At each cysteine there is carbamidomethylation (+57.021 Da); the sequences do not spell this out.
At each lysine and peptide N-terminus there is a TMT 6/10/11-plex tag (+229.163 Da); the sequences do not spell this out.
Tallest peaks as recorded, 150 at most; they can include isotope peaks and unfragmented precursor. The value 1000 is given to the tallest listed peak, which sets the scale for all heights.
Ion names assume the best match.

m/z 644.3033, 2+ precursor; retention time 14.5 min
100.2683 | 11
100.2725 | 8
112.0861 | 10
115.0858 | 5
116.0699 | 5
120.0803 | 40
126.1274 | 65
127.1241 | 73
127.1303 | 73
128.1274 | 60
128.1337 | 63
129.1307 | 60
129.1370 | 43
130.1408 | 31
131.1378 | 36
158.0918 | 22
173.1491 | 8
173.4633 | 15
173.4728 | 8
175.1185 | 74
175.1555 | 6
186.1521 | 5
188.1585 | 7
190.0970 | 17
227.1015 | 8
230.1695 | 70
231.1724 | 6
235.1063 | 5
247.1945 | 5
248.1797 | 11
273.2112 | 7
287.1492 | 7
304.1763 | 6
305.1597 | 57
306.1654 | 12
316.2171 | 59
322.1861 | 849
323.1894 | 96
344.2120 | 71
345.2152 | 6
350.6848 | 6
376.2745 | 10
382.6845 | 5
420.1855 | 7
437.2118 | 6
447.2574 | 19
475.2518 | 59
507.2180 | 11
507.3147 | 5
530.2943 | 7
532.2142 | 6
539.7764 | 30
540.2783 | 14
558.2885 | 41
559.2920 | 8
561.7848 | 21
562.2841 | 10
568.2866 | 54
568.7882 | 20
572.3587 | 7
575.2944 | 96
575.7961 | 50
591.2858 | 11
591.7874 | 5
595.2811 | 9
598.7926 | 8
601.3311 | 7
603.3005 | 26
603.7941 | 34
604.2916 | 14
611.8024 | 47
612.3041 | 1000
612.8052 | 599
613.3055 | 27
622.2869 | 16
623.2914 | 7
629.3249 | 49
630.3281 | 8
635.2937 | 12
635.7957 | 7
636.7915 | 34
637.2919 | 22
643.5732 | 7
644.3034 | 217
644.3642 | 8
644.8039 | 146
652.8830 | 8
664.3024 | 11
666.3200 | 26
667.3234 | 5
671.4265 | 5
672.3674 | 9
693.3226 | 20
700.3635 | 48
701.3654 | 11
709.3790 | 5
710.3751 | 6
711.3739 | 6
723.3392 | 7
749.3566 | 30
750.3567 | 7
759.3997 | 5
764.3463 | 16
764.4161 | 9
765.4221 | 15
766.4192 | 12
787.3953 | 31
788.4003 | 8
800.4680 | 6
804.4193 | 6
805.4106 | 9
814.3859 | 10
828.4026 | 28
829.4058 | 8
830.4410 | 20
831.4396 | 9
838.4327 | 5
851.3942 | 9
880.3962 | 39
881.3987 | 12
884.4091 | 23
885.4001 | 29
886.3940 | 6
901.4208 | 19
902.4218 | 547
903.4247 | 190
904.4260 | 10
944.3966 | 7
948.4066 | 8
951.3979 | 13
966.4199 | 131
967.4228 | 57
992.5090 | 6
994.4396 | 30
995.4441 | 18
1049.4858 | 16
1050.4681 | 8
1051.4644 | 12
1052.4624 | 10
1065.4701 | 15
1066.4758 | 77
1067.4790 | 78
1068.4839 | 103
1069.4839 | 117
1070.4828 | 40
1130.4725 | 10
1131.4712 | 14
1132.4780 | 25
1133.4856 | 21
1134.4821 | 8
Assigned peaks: {"175.1185": "y1", "322.1861": "y2", "437.2118": "y3", "595.2811": "y5", "666.3200": "y6", "944.3966": "y8", "344.2120": "b1", "475.2518": "b2", "622.2869": "b3", "693.3226": "b4", "851.3942": "b6", "966.4199": "b7", "158.0918": "y1-NH3", "304.1763": "y2-H2O", "305.1597": "y2-NH3", "420.1855": "y3-NH3", "507.2180": "y4-NH3", "749.3566": "y7-CH4SO", "880.3962": "y8-CH4SO", "558.2885": "b3-CH4SO", "629.3249": "b4-CH4SO", "700.3635": "b5-CH4SO", "787.3953": "b6-CH4SO", "902.4218": "b7-CH4SO", "948.4066": "b7-H2O", "1049.4858": "b8-CH4SO", "316.2171": "a1", "447.2574": "a2", "612.3041": "p-CH4SO++", "635.2937": "p-H2O++", "644.3034": "p++", "112.0861": "imm(R-NH3)", "120.0803": "imm(F)", "230.1695": "whole tag", "126.1274": "reporter ion", "127.1241": "reporter ion", "127.1303": "reporter ion", "128.1274": "reporter ion", "128.1337": "reporter ion", "129.1307": "reporter ion", "129.1370": "reporter ion", "130.1408": "reporter ion", "131.1378": "reporter ion", "231.1724": "whole tag 13C", "306.1654": "y2-NH3 13C", "323.1894": "y2 13C", "345.2152": "b1 13C", "559.2920": "b3-CH4SO 13C", "612.8052": "p-CH4SO++ 13C", "613.3055": "p-CH4SO++ 13C2", "623.2914": "b3 13C", "630.3281": "b4-CH4SO 13C", "635.7957": "p-H2O++ 13C", "644.8039": "p++ 13C", "667.3234": "y6 13C", "701.3654": "b5-CH4SO 13C", "750.3567": "y7-CH4SO 13C", "788.4003": "b6-CH4SO 13C", "881.3987": "y8-CH4SO 13C", "903.4247": "b7-CH4SO 13C", "904.4260": "b7-CH4SO 13C2", "967.4228": "b7 13C"}
Sequence: NMM[+15.9949]AASDFR
Certainty: 0.98
Runners-up: -
PTMs: oxidation on M3
Theoretical neutral mass: 1286.5950 Da
Error: -2.3 ppm
Matched intensity: 77%
Bond coverage: 7 of 8
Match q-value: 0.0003
Order not fixed by the main ion series: A5-S6

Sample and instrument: Sample from Thermochaetoides thermophila. Recorded for this sample: strain: CGMCC 3.17990; material: mycelium; medium: CCM medium; time: 3 days growth; temperature: 30, 50 and 55 °C mixed in one TMT set; fraction: 7. The proteins had been digested by trypsin. Spectra from Q Exactive Plus, fragmentation method HCD.